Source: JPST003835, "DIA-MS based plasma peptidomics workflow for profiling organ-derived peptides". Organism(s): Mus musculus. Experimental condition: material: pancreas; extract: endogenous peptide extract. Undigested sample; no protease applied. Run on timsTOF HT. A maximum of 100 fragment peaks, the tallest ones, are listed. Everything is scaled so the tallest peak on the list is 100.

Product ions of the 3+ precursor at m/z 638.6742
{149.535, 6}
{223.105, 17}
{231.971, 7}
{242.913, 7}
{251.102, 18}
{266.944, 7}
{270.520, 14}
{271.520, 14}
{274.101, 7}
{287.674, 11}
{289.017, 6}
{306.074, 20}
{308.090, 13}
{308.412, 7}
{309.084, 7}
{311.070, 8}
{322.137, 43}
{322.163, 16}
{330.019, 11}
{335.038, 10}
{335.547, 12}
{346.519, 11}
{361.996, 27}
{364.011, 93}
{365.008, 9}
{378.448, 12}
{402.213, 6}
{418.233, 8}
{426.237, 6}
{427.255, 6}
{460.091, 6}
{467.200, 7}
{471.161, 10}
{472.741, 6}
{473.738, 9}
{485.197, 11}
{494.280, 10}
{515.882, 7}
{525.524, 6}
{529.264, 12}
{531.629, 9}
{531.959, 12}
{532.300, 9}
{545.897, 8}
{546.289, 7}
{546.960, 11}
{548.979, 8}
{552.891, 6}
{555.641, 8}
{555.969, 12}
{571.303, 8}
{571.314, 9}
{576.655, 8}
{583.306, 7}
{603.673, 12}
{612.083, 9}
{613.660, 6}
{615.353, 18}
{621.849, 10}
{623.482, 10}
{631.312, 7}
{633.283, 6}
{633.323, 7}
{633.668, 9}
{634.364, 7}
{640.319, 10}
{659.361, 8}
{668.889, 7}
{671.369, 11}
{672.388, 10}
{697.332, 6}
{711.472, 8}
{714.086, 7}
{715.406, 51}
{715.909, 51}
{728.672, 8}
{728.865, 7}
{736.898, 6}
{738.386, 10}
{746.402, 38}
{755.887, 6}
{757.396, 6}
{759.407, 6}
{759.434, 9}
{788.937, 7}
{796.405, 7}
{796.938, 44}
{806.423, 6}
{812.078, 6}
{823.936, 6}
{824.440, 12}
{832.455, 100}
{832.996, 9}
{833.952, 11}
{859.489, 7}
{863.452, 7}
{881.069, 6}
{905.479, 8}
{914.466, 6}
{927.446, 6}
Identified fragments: 223.105 -> a(2), 251.102 -> b(2), 322.137 -> b(3), 467.200 -> b(4)-H2O, 485.197 -> b(4), 494.280 -> y(9)++, 531.629 -> y(14)+++, 531.959 -> y(14)+++ isotope, 615.353 -> y(11)++, 671.369 -> y(6)-H2O, 715.406 -> y(13)++, 715.909 -> y(13)++ isotope, 746.402 -> y(7), 796.938 -> y(14)++, 823.936 -> y(15)-NH3++, 824.440 -> y(15)-NH3++ isotope, 832.455 -> y(15)++, 859.489 -> y(8), 863.452 -> b(15)++, 905.479 -> y(16)-NH3++, 927.446 -> b(8)
Candidates: {"SYAYSLKNQIGDKEKLG": "confident, 99%"}
Molecular formula: C85H136N22O28; Monoisotopic mass: 1912.9894 Da; Precursor mass error: +5.9 ppm; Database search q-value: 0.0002; Protein match: Endoplasmic reticulum chaperone BiP (Hspa5, P20029); Protein positions: 568-584; Species: Mus musculus; Residues the ladder does not order: S1-Y2, S5-L6, K7-N8, G11-K15, L16-G17